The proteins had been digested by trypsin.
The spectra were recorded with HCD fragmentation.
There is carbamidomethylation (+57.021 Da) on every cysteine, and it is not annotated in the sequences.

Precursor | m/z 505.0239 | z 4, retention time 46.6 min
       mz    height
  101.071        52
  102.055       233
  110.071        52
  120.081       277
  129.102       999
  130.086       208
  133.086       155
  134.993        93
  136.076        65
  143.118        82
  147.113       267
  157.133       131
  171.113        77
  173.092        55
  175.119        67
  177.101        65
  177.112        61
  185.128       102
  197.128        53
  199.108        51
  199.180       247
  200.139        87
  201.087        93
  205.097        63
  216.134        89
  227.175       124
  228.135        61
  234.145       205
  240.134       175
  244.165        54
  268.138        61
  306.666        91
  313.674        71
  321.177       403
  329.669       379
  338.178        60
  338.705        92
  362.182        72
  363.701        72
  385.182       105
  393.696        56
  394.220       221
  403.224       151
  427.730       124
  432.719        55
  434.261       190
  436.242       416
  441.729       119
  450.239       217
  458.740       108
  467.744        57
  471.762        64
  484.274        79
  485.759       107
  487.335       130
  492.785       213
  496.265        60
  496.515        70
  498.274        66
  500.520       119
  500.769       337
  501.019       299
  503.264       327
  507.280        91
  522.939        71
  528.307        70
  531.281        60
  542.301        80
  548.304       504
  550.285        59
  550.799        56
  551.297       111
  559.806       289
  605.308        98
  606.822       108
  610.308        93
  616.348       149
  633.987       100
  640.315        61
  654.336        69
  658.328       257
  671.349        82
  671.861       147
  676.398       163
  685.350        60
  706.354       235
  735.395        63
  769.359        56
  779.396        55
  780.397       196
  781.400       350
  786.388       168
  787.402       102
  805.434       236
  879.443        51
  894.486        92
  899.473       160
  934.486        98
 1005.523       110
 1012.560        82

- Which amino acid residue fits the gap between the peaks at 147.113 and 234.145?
  The step is 87.032; serine (S) has residue mass 87.032 and matches it.

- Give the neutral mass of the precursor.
  2016.066 Da, obtained as 4 × (m/z − 1.00728).

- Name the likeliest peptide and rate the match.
  [Gln->pyro-Glu]-QRKFDQLLAEEKNISSK (99%)

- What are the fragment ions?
  - 101.07: immonium Q
- 102.06: immonium E
- 120.08: immonium F
- 129.10: y1-H2O
- 130.09: y1-NH3
- 147.11: y1
- 157.13: internal LA-CO
- 173.09: internal AE-CO
- 185.13: internal LA
- 199.18: internal LL-CO
- 200.14: internal NI-CO
- 201.09: internal AE
- 216.13: y2-H2O
- 227.18: internal LL
- 228.14: internal NI
- 234.15: y2
- 268.14: b2
- 321.18: y3
- 329.67: b5++
- 338.71: y6++
- 385.18: b6-NH3++
- 393.70: b6++
- 394.22: y7-H2O++
- 403.22: y7++
- 434.26: y4
- 441.73: b7-NH3++
- 450.24: b7++
- 458.74: y8-H2O++
- 467.74: y8++
- 498.27: b8-NH3++
- 500.52: precursor-H2O++++
- 500.77: precursor-NH3++++
- 501.02: precursor-NH3++++ isotope
- 503.26: y9++
- 531.28: y5-NH3
- 542.30: b9++
- 548.30: y5
- 550.80: y10-H2O++
- 551.30: y10-NH3++
- 559.81: y10++
- 606.82: b10++
- 616.35: y11++
- 640.32: b5-H2O
- 658.33: b5
- 671.35: b11++
- 671.86: y12-NH3++
- 676.40: y6
- 735.40: b12++
- 769.36: b6-NH3
- 786.39: b6
- 805.43: y7
- 899.47: b7
- 934.49: y8
- 1005.52: y9
- 1012.56: b8

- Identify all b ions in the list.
  b2, b5, b6, b7, b8, b9, b10, b11 and b12.

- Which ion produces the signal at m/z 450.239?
  m/z 450.239 is identified as b7++, representing the first 7 residues (QRKFDQL), charge 2+.

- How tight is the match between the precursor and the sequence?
  Error in ppm: +1.2 (calculated m/z 505.0233).